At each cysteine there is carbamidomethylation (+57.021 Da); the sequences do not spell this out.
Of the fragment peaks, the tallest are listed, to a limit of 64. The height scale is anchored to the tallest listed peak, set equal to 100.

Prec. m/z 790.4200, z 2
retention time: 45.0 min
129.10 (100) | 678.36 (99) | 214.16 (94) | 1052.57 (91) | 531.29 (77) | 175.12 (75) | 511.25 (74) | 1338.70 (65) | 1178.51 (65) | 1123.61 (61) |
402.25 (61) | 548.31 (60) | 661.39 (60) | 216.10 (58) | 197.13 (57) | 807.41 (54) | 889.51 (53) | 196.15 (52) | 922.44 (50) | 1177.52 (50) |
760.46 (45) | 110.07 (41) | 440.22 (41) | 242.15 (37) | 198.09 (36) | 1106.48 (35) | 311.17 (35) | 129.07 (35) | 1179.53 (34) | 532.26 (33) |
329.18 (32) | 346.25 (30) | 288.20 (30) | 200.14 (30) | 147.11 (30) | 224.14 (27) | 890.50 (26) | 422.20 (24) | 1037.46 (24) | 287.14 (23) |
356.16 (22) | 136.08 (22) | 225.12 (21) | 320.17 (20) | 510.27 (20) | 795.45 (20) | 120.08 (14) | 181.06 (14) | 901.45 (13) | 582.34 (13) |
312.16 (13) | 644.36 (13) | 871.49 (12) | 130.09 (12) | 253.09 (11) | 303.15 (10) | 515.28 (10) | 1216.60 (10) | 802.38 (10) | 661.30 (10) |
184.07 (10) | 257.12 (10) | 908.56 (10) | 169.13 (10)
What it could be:
* QISQAYEVLSDAKK (high)
Modifications: none
Elemental formula: C69H114N18O24
Monoisotopic mass: 1578.8253 Da
Error: +0.1 ppm
Intensity explained: 53%
Cleavages seen: 10 of 13
Source protein: DnaJ homolog subfamily A member 1 (DNAJA1, P31689)
Organism: Homo sapiens
Neutral mass: 1578.825 Da
Order not shown by the fragments: Q1-I2, S10-D11, A12-K13
Peak assignments: 147.11: y1; 346.25: y3; 548.31: y5; 661.39: y6; 760.46: y7; 889.51: y8; 1052.57: y9; 1123.61: y10; 1338.70: y12; 242.15: b2; 329.18: b3; 129.10: y1-H2O; 130.09: y1-NH3; 644.36: y6-NH3; 871.49: y8-H2O; 224.14: b2-H2O; 225.12: b2-NH3; 311.17: b3-H2O; 312.16: b3-NH3; 440.22: b4-NH3; 510.27: b5-H2O; 511.25: b5-NH3; 802.38: b7-H2O; 901.45: b8-H2O; 1216.60: b11-H2O; 214.16: a2; 198.09: int SQ-H2O; 200.14: int AK; 216.10: int SQ; 287.14: int SQA; 136.08: imm(Y)

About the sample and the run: Taxon: Homo sapiens. Enzymatic digestion was performed using trypsin. Spectra were acquired by HCD fragmentation.